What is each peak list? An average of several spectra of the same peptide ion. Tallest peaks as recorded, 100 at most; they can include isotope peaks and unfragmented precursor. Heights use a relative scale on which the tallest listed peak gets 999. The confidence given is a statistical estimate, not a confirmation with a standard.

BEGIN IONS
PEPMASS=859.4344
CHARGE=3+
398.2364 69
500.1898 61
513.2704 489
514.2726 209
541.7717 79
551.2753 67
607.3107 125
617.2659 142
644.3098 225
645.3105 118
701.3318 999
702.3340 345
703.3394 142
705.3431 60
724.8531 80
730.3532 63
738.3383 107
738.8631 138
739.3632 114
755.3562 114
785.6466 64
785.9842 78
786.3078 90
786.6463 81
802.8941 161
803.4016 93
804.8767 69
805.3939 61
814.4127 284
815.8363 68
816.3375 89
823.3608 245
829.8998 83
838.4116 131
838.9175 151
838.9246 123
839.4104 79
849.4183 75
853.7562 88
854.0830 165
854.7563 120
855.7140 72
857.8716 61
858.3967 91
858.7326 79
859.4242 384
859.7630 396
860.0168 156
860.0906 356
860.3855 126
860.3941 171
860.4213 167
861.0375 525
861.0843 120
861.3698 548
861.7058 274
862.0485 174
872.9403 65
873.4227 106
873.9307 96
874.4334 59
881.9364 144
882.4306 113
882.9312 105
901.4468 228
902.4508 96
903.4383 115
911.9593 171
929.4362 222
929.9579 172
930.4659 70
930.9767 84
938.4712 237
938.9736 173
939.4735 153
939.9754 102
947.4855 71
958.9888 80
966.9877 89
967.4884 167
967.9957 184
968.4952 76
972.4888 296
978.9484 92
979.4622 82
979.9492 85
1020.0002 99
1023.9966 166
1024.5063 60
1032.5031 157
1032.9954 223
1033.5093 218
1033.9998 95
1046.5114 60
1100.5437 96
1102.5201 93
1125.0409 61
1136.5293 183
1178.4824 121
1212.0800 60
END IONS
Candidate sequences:
1) GVDNQQLPSHSSLLQASLGMPSPGR (90%)
PTMs: none
Explained intensity: 65%
Backbone bonds with an ion: 9 of 24
Residues whose order the peaks leave open: G1-L7, P8-L13, P21-R25
Explained peaks: y5 = 513.2704; y5 M+1 = 514.2726; y11-18^2+ = 541.7717; y12^2+ = 607.3107; b12-17^2+ = 617.2659; y6 = 644.3098; y6 M+1 = 645.3105; y7 = 701.3318; y7 M+1 = 702.3340; y7 M+2 = 703.3394; b14-17^2+ = 730.3532; b7-17 = 738.3383; b14^2+ = 738.8631; b14^2+ M+1 = 739.3632; b7 = 755.3562; b15^2+ = 802.8941; b15^2+ M+1 = 803.4016; y8 = 814.4127; b16-17^2+ = 829.8998; b16^2+ = 838.4116; b16^2+ M+1 = 838.9175; b16^2+ M+1 = 838.9246; b16^2+ M+2 = 839.4104; p-17^3+ = 853.7562; p-17^3+ M+1 = 854.0830; p^3+ = 859.4242; p^3+ M+1 = 859.7630; p^3+ M+2 = 860.0906; p^3+ M+3 = 860.4213; b17-18^2+ = 872.9403; b17-17^2+ = 873.4227; b17-17^2+ M+1 = 873.9307; b17-17^2+ M+2 = 874.4334; b17^2+ = 881.9364; b17^2+ M+1 = 882.4306; b17^2+ M+2 = 882.9312; y9 = 901.4468; y9 M+1 = 902.4508; b18-17^2+ = 929.9579; b18-17^2+ M+1 = 930.4659; b18-17^2+ M+2 = 930.9767; b18^2+ = 938.4712; b18^2+ M+1 = 938.9736; b18^2+ M+2 = 939.4735; b18^2+ M+3 = 939.9754; y19-18^2+ = 958.9888; b19^2+ = 966.9877; b19^2+ M+1 = 967.4884; b19^2+ M+2 = 967.9957; b19^2+ M+3 = 968.4952; y10 = 972.4888; b20-17^2+ = 1023.9966; b20-17^2+ M+1 = 1024.5063; b20^2+ = 1032.5031; b20^2+ M+1 = 1032.9954; b20^2+ M+2 = 1033.5093; b20^2+ M+3 = 1033.9998; y11 = 1100.5437

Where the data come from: The sample was obtained from Zea mays. Spectra were acquired by CID fragmentation.